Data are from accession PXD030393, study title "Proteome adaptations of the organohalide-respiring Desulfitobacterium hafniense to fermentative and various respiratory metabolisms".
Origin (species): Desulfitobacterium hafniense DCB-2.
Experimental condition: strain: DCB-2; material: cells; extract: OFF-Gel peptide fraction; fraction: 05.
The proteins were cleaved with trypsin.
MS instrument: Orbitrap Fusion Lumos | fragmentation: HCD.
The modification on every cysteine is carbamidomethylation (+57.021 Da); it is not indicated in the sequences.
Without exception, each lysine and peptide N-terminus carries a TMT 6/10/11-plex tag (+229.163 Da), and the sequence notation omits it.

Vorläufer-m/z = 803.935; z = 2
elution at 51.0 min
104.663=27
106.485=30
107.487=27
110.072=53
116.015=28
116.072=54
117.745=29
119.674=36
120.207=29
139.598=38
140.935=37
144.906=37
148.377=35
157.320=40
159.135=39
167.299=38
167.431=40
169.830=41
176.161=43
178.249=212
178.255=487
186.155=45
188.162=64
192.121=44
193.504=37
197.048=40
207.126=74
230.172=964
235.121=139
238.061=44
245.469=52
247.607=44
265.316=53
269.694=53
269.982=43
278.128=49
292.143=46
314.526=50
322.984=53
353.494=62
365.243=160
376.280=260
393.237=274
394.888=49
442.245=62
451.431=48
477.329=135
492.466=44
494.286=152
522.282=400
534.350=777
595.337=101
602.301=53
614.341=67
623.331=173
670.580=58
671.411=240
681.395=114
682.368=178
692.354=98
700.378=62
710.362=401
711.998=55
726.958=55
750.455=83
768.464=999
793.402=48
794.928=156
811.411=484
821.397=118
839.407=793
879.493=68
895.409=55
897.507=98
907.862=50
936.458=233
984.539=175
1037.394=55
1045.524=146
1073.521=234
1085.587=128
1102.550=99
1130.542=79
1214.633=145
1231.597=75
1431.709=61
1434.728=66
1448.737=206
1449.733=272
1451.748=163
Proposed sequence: YETSEPHGTK
Certainty: 99%
Formula: C65[13C]8H113N15[15N]2O23
Theoretical neutral mass: 1605.8404 Da
Explained intensity: 70%
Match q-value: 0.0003
Organism: Desulfitobacterium hafniense
Measured neutral mass: 1605.855 Da
Fragment matches: immonium H 110.072, internal PH-CO 207.126, intact tag 230.172, internal PH 235.121, internal PHG 292.143, a1 365.243, y1 376.280, b1 393.237, y2 477.329, a2 494.286, b2 522.282, y3 534.350, a3 595.337, b3 623.331, y4 671.411, a4 682.368, b4-H2O 692.354, b4 710.362, y5-H2O 750.455, y5 768.464, precursor-H2O²⁺ 794.928, a5 811.411, b5-H2O 821.397, b5 839.407, y6-H2O 879.493, y6 897.507, b6 936.458, y7 984.539, a7 1045.524, b7 1073.521, y8 1085.587, a8 1102.550, b8 1130.542, y9 1214.633, b9 1231.597